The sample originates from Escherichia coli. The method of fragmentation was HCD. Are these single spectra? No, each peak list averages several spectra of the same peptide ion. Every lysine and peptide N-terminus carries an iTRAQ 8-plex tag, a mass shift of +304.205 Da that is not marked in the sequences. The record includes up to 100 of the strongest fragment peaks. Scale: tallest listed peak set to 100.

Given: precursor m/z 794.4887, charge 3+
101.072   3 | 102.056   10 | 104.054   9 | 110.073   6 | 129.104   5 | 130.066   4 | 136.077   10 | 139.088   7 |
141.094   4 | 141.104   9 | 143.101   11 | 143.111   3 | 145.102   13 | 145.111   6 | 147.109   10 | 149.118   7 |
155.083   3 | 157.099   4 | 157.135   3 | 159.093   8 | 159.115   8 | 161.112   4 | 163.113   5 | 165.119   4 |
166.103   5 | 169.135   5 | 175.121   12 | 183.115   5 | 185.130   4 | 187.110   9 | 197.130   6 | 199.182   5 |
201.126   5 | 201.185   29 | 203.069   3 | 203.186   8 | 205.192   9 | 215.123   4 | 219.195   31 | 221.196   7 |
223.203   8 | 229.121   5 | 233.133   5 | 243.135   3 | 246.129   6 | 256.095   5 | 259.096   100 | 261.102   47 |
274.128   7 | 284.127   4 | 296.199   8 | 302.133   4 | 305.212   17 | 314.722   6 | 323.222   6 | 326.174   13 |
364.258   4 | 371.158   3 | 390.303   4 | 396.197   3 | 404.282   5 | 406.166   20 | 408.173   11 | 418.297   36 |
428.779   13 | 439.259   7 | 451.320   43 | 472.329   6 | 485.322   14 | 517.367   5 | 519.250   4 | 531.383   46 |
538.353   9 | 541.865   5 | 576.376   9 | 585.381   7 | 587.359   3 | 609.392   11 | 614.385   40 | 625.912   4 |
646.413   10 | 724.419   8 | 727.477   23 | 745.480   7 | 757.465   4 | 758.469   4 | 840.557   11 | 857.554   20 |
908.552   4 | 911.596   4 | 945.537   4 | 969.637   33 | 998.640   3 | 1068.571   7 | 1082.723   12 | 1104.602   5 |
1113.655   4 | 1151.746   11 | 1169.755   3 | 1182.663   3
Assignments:
102.056 imm E
136.077 imm Y
284.127 internal SVD-H2O
302.133 internal SVD
305.212 whole tag
326.174 internal PVE
390.303 a1
418.297 b1
439.259 internal LPVE
451.320 y1
531.383 b2
614.385 y2
727.477 y3
840.557 y4
911.596 y5
969.637 b6
998.640 y6
1082.723 b7
1113.655 y7
1151.746 b8-H2O
1169.755 b8
Peptide: ILPVELISVDSALIYK
Reliability: 99%
Modifications: only the fixed ones
Calculated monoisotopic mass: 2380.4443 Da
Share of listed intensity explained: 32%
Cleavages seen: 12 of 15
Protein: tRNA dimethylallyltransferase (miaA, P16384)
Protein positions: 33-48